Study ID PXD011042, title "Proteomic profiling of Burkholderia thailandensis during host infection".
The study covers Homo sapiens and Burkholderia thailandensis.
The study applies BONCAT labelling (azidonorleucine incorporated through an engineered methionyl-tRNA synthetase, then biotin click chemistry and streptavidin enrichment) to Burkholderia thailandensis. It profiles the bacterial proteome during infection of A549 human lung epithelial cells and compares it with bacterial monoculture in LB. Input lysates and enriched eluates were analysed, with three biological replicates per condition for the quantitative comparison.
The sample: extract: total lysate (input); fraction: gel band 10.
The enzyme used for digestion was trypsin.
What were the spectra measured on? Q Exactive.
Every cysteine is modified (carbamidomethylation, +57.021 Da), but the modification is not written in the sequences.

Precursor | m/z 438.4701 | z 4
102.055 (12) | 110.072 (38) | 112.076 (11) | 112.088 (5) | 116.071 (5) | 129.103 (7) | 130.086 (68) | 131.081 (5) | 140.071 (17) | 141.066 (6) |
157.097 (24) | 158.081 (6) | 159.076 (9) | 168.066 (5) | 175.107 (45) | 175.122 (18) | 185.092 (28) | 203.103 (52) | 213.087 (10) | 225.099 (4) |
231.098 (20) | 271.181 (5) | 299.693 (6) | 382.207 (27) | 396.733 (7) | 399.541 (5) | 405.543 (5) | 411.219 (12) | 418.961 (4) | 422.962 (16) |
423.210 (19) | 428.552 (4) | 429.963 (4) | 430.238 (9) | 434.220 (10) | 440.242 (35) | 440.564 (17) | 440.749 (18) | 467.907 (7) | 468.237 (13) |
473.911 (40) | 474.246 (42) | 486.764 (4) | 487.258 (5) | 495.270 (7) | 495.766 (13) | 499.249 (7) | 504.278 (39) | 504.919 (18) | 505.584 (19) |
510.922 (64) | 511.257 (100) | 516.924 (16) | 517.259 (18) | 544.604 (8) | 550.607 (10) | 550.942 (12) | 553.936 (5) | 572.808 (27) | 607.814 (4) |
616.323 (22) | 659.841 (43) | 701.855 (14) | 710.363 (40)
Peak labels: y4^2 = 271.181, y5^2 = 299.693, y7^2 = 396.733, y9^2 = 504.278, y10^2 = 572.808, y10^3 = 382.207, y11^2 = 616.323, y11^3 = 411.219, y12^2 = 659.841, y13^2 = 710.363, y13^3 = 473.911, y14^3 = 516.924, y15^3 = 550.607, b2 = 203.103, y9-H2O^2 = 495.270, y9-NH3^2 = 495.766, y11-NH3^2 = 607.814, y13-NH3^2 = 701.855, b2-H2O = 185.092, a2 = 175.107, internal-TE-H2O = 213.087, internal-SH = 225.099, internal-TE = 231.098, imm E = 102.055, imm H = 110.072, imm R-NH3 = 112.088, y13^3 iso1 = 474.246, y14^3 iso1 = 517.259, y15^3 iso1 = 550.942
Potential peptides:
1. TTETSSHQSGHGPLRR (99%)
Mods: none; Error: +0.4 ppm; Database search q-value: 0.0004; Protein: Phage holin family protein (C7S16_1918, A0AAW9D2K9); Position in protein: 2-17